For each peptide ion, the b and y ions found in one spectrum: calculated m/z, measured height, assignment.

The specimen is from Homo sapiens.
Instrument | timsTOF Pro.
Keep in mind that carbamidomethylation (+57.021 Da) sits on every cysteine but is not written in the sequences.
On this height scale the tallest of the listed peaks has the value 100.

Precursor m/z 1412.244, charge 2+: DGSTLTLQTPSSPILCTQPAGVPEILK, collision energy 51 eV
575.27  52.2 b(6)
599.38  100.0 y(5)
688.35  92.5 b(7)
816.41  47.8 b(8)
917.46  83.6 b(9)
923.56  62.7 y(9)
1101.54  35.8 b(11)
1188.57  79.1 b(12)
1312.69  20.9 y(12)
1425.78  59.7 y(13)

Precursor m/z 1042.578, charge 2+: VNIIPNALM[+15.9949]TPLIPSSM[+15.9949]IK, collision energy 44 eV
214.12  43.8 b(2)
327.20  100.0 b(3)
440.29  71.4 b(4)
537.34  28.1 b(5)
581.30  27.2 y(5)
651.38  18.8 b(6)
678.35  72.8 y(6)
722.42  50.0 b(7)
791.43  4.9 y(7)
835.50  19.6 b(8)
904.52  24.5 y(8)
982.54  21.9 b(9)
1001.57  23.7 y(9)
1083.59  25.0 b(10)
1102.62  19.2 y(10)
1249.65  18.3 y(11)
1293.72  5.4 b(12)
1362.74  13.0 y(12)
1406.81  5.8 b(13)
1547.82  4.9 y(14)
1644.87  10.7 y(15)

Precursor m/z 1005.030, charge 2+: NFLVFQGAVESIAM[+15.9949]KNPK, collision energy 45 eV
244.17  23.4 y(2)
262.12  34.4 b(2)
358.21  31.2 y(3)
375.20  42.6 b(3)
474.27  100.0 b(4)
486.30  33.6 y(4)
621.34  30.7 b(5)
633.34  9.0 y(5)
704.38  27.9 y(6)
749.40  11.1 b(6)
806.42  4.5 b(7)
817.46  9.4 y(7)
877.46  20.9 b(8)
904.49  11.1 y(8)
976.53  20.9 b(9)
1033.53  8.2 y(9)
1105.57  20.9 b(10)
1132.60  21.7 y(10)
1203.64  4.1 y(11)
1260.66  17.6 y(12)
1388.72  23.8 y(13)
1535.79  4.1 y(14)
1634.86  22.9 y(15)

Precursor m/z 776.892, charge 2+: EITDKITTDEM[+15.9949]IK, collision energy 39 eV
260.20  66.2 y(2)
344.18  55.4 b(3)
407.23  64.8 y(3)
459.21  51.4 b(4)
536.27  64.8 y(4)
587.30  100.0 b(5)
700.39  79.7 b(6)
752.35  59.5 y(6)
801.44  54.1 b(7)
853.40  67.6 y(7)
902.48  70.3 b(8)
966.48  14.9 y(8)
1017.51  79.7 b(9)
1094.58  33.8 y(9)

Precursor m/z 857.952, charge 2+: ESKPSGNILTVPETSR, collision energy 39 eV
345.18  76.1 b(3)
589.29  100.0 y(5)
688.36  48.9 y(6)
789.41  63.6 y(7)
902.49  47.7 y(8)
926.49  30.7 b(9)
1027.54  35.2 b(10)
1352.71  11.4 b(13)
1370.73  26.1 y(13)